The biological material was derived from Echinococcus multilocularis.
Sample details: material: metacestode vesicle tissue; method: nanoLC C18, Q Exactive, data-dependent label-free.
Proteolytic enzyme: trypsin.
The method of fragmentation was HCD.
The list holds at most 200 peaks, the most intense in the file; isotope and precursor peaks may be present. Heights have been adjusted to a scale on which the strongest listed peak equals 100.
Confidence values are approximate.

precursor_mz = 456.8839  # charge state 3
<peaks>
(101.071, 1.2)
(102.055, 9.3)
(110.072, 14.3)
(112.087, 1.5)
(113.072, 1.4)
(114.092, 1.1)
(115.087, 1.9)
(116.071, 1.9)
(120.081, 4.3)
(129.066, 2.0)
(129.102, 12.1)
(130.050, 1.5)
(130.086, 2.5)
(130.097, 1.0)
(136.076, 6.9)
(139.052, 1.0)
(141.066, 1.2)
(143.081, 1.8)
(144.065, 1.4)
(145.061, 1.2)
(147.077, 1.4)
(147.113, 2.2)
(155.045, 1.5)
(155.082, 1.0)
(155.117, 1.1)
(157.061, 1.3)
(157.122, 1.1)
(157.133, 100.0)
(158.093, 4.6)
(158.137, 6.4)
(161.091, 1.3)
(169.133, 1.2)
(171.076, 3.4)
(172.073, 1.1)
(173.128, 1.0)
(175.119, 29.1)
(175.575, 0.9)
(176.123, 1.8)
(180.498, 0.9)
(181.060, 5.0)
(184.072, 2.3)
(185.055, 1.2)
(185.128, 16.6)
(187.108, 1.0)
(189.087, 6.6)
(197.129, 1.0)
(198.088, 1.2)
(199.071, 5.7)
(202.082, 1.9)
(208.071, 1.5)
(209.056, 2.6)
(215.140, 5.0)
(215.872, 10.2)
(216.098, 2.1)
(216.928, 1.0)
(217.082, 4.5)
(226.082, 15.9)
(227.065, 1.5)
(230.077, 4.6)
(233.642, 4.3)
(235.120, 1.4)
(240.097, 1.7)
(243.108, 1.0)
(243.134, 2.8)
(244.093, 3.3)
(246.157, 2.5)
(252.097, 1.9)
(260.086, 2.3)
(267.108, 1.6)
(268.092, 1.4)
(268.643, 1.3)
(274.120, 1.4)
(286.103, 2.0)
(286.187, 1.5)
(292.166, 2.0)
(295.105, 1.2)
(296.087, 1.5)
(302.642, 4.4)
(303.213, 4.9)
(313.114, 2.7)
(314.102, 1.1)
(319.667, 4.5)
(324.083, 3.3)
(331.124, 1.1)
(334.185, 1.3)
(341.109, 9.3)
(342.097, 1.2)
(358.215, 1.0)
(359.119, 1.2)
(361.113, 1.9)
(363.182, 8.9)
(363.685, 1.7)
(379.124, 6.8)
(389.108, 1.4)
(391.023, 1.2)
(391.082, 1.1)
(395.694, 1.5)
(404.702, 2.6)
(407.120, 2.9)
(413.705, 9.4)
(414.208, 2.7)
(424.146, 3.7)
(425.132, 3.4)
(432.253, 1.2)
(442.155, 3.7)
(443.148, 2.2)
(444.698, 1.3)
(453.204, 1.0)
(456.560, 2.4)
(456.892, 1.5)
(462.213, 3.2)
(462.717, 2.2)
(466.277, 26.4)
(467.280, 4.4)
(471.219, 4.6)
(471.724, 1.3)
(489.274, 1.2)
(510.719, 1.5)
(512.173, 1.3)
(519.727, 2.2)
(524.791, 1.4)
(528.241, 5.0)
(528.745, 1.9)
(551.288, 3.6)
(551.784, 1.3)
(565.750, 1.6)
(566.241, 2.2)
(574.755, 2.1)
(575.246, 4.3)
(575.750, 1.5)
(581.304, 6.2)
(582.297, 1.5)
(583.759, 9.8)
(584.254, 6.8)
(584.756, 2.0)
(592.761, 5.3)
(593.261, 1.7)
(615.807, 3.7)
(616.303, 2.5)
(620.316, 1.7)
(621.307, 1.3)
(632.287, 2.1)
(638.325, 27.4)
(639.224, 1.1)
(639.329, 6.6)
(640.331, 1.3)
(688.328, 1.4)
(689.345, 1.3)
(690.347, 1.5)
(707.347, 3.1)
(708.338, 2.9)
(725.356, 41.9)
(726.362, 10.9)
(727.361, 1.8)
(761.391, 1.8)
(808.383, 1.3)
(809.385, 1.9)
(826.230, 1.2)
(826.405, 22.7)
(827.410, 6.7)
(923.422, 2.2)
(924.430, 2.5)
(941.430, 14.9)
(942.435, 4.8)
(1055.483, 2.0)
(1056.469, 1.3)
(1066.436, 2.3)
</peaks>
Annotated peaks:
175.119  y1 +R
303.213  y2 +K
466.277  y3 +Y
233.642  y3^2+
581.304  y4 +D
638.325  y5 +G
319.667  y5^2+
725.356  y6 +S
363.182  y6^2+
826.405  y7 +T
413.705  y7^2+
941.430  y8 +D
471.219  y8^2+
1055.483  y9 +N
528.241  y9^2+
592.761  y10^2+ +E
185.128  b2 +AI
1066.436  b10
158.093  y1-NH3
286.187  y2-NH3
620.316  y5-H2O
707.347  y6-H2O
708.338  y6-NH3
809.385  y7-NH3
404.702  y7-H2O^2+
923.422  y8-H2O
462.213  y8-H2O^2+
519.727  y9-NH3^2+
583.759  y10-H2O^2+
157.133  a2
145.061  int(SG)
161.091  int(TS-CO)
171.076  int(TS-H2O)
189.087  int(TS)
199.071  int(DT-H2O)
202.082  int(ND-CO)
215.140  int(IE-CO)
216.098  int(EN-CO)
217.082  int(DT)
226.082  int(EN-H2O)
230.077  int(ND)
243.134  int(IE)
244.093  int(EN)
260.086  int(SGD)
292.166  int(YK)
313.114  int(NDT-H2O)
331.124  int(NDT)
341.109  int(END-H2O)
359.119  int(END)
102.055  E immonium
112.087  R-NH3 immonium
136.076  Y immonium
158.137  a2 iso1
176.123  y1 iso1
363.685  y6^2+ iso1
414.208  y7^2+ iso1
462.717  y8-H2O^2+ iso1
467.280  y3 iso1
471.724  y8^2+ iso1
528.745  y9^2+ iso1
593.261  y10^2+ iso1
639.329  y5 iso1
640.331  y5 iso2
726.362  y6 iso1
727.361  y6 iso2
827.410  y7 iso1
924.430  y8-H2O iso1
942.435  y8 iso1
Proposed sequence: AIENDTSGDYKR, very high, 99%
Formula: C56H89N17O23 | Monoisotopic mass: 1367.6317 Da | Error: -1.4 ppm | Matched intensity: 71% | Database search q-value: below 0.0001 | Protein match: Annexin (EmuJ_000330300, A0A068XXM5) | Residues: 456-467 | Protein's organism: Echinococcus multilocularis | Measured neutral mass: 1367.630 Da | Residues whose order the peaks leave open: A1-I2